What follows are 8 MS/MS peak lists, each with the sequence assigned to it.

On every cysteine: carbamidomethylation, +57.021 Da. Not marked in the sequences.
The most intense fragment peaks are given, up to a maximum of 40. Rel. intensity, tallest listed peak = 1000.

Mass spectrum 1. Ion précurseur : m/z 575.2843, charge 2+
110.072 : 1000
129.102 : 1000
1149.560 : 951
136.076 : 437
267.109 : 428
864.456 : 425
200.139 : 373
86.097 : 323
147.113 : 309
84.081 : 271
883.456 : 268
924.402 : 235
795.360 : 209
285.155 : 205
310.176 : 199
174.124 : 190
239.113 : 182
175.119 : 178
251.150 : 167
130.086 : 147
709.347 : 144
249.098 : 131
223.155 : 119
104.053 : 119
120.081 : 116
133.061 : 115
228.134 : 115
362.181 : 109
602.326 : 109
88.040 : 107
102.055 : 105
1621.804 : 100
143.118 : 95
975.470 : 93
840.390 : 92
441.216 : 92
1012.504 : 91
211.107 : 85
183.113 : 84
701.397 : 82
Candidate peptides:
  HELLSEMYK (near certain, 99%)
Chemical formula: C51H80N12O16S
Calculated monoisotopic mass: 1148.5536 Da
Backbone bonds with an ion: 5 of 8
Protein's organism: Nematostella vectensis
Identified fragments: 147.113 -> y1, 310.176 -> y2, 441.216 -> y3, 883.456 -> y7, 1012.504 -> y8, 267.109 -> b2, 709.347 -> b6, 840.390 -> b7, 129.102 -> y1-18, 130.086 -> y1-17, 249.098 -> b2-18, 362.181 -> b3-18, 239.113 -> a2, 1149.560 -> p, 84.081 -> imm. K-17, 86.097 -> imm. L/I, 102.055 -> imm. E, 104.053 -> imm. M, 110.072 -> imm. H, 136.076 -> imm. Y

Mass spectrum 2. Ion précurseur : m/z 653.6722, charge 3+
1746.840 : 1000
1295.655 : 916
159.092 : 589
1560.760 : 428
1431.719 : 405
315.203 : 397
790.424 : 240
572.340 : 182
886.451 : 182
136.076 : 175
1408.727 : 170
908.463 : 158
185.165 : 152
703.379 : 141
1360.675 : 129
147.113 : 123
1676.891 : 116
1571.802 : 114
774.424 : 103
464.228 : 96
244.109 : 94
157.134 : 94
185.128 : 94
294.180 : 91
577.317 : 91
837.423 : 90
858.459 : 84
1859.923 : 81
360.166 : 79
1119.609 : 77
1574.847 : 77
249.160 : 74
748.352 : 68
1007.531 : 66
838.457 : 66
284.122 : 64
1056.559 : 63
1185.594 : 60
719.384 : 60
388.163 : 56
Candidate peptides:
  KLAELSEDLGEAMSGIPAK (very likely, 90%)
Chemical formula: C84H143N21O30S
Calculated monoisotopic mass: 1958.0030 Da
Backbone bonds with an ion: 7 of 18
Protein's organism: Nematostella vectensis
Identified fragments: 147.113 -> y1, 315.203 -> y3, 572.340 -> y6, 703.379 -> y7, 774.424 -> y8, 886.451 -> b8, 1056.559 -> b10, 1185.594 -> b11, 858.459 -> a8

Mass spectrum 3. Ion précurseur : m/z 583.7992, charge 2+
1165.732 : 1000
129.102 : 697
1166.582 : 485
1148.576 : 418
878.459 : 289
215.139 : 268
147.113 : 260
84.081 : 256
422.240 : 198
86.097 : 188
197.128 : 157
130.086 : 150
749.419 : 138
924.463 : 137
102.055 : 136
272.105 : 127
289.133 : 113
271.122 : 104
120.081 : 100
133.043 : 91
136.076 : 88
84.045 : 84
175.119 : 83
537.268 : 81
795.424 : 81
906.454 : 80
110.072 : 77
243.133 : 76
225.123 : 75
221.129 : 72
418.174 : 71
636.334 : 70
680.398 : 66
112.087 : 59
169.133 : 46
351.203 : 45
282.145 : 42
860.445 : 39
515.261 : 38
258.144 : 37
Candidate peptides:
  CKELVDAGFK (near certain, 99%)
Chemical formula: C51H83N13O16S
Calculated monoisotopic mass: 1165.5801 Da
Backbone bonds with an ion: 7 of 9
Protein's organism: Nematostella vectensis
Identified fragments: 147.113 -> y1, 351.203 -> y3, 422.240 -> y4, 537.268 -> y5, 636.334 -> y6, 749.419 -> y7, 878.459 -> y8, 289.133 -> b2, 418.174 -> b3, 129.102 -> y1-18, 130.086 -> y1-17, 860.445 -> y8-18, 271.122 -> b2-18, 272.105 -> b2-17, 133.043 -> a1, 1166.582 -> p, 84.045 -> imm. E-18, 84.081 -> imm. K-17, 86.097 -> imm. L/I, 102.055 -> imm. E, 120.081 -> imm. F

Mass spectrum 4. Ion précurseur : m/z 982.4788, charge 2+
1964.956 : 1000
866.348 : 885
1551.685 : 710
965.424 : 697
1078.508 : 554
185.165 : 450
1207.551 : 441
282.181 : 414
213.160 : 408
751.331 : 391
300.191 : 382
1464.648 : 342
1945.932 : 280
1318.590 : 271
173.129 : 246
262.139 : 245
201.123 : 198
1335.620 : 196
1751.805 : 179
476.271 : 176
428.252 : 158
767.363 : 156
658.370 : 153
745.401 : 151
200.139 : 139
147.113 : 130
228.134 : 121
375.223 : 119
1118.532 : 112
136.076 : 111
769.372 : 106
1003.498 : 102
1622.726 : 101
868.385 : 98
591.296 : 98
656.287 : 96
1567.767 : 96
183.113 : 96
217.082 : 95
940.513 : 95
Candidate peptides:
  LVSLSEQELVDCDTIDK (near certain, 99%)
Chemical formula: C82H138N20O33S
Calculated monoisotopic mass: 1962.9456 Da
Backbone bonds with an ion: 15 of 16
Protein's organism: Nematostella vectensis
Identified fragments: 147.113 -> y1, 262.139 -> y2, 375.223 -> y3, 476.271 -> y4, 591.296 -> y5, 751.331 -> y6, 866.348 -> y7, 965.424 -> y8, 1078.508 -> y9, 1207.551 -> y10, 1335.620 -> y11, 1464.648 -> y12, 1551.685 -> y13, 1751.805 -> y15, 213.160 -> b2, 300.191 -> b3, 1318.590 -> y11-17, 282.181 -> b3-18, 185.165 -> a2, 173.129 -> internal SL-28, 183.113 -> internal SL-18, 201.123 -> internal SL, 217.082 -> internal SE

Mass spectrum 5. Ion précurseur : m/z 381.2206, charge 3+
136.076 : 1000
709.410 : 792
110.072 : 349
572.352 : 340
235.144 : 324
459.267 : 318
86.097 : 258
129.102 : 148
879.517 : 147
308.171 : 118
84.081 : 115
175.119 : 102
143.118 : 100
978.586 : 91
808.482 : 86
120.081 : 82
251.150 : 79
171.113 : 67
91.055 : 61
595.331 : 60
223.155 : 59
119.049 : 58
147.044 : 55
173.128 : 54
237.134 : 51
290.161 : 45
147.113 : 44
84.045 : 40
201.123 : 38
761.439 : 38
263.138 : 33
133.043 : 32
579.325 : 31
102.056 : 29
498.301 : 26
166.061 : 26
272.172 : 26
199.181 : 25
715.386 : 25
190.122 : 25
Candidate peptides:
  YVAVHLGQVR (near certain, 99%)
Chemical formula: C52H84N16O13
Calculated monoisotopic mass: 1140.6404 Da
Backbone bonds with an ion: 7 of 9
Protein's organism: Nematostella vectensis
Identified fragments: 175.119 -> y1, 459.267 -> y4, 572.352 -> y5, 709.410 -> y6, 808.482 -> y7, 879.517 -> y8, 978.586 -> y9, 263.138 -> b2, 235.144 -> a2, 143.118 -> internal VA-28, 171.113 -> internal VA, 223.155 -> internal HL-28, 237.134 -> internal VH, 251.150 -> internal HL, 308.171 -> internal AVH, 84.045 -> imm. Q-17, 86.097 -> imm. L/I, 110.072 -> imm. H, 136.076 -> imm. Y

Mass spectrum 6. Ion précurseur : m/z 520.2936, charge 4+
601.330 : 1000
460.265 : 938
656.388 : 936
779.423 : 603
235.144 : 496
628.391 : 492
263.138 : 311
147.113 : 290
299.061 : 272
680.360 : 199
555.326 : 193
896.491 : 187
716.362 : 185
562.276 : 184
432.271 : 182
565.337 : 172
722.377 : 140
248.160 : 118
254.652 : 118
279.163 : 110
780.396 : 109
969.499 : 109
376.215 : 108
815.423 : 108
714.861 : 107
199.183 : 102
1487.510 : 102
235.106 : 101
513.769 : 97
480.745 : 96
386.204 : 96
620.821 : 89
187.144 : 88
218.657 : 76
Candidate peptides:
  RFGVPVLADGGIQNVGHITK (very likely, 90%)
Chemical formula: C93H152N28O26
Calculated monoisotopic mass: 2077.1433 Da
Backbone bonds with an ion: 7 of 19
Protein's organism: Nematostella vectensis
Identified fragments: 147.113 -> y1, 248.160 -> y2, 555.326 -> y5, 896.491 -> y8, 460.265 -> b4, 279.163 -> b5(2+), 656.388 -> b6, 432.271 -> a4, 628.391 -> a6

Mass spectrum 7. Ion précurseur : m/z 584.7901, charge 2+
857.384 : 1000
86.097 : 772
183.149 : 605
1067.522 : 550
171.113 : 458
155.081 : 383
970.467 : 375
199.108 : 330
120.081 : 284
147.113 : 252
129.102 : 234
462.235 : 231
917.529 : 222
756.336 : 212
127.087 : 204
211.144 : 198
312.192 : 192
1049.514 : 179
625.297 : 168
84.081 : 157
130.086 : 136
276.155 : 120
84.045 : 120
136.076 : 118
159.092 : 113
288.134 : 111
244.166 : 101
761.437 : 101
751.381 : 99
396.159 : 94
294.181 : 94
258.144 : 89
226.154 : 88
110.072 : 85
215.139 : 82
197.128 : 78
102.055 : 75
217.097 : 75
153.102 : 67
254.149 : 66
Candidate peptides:
  TPITMYWEK (near certain, 99%)
Chemical formula: C55H81N11O15S
Calculated monoisotopic mass: 1167.5634 Da
Backbone bonds with an ion: 8 of 8
Protein's organism: Nematostella vectensis
Identified fragments: 147.113 -> y1, 276.155 -> y2, 462.235 -> y3, 625.297 -> y4, 756.336 -> y5, 857.384 -> y6, 970.467 -> y7, 1067.522 -> y8, 199.108 -> b2, 312.192 -> b3, 129.102 -> y1-18, 130.086 -> y1-17, 258.144 -> y2-18, 1049.514 -> y8-18, 294.181 -> b3-18, 171.113 -> a2, 183.149 -> internal PI-28, 197.128 -> internal IT-18, 211.144 -> internal PI, 215.139 -> internal IT, 396.159 -> internal TMY, 84.045 -> imm. E-18, 84.081 -> imm. K-17, 86.097 -> imm. L/I, 102.055 -> imm. E, 136.076 -> imm. Y, 159.092 -> imm. W

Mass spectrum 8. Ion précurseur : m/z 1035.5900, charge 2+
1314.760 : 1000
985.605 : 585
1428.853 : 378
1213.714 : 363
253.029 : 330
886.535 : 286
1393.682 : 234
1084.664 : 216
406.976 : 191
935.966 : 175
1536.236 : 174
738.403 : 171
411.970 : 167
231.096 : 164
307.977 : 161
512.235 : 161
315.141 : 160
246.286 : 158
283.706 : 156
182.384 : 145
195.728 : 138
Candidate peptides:
  TELADLLTEVVVDAVLTIR (very likely, 90%)
Chemical formula: C92H160N22O31
Calculated monoisotopic mass: 2069.1620 Da
Backbone bonds with an ion: 6 of 18
Protein's organism: Nematostella vectensis
Identified fragments: 886.535 -> y8, 985.605 -> y9, 1084.664 -> y10, 1213.714 -> y11, 1314.760 -> y12, 231.096 -> b2, 512.235 -> b5-18, 738.403 -> b7-18

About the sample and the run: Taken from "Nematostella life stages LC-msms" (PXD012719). The sample material stems from Nematostella vectensis. Digestion of the proteins employed trypsin. The experiment used Q Exactive as its mass spectrometer. Processing: isotope clusters collapsed and converted to charge 1; other peaks left as measured.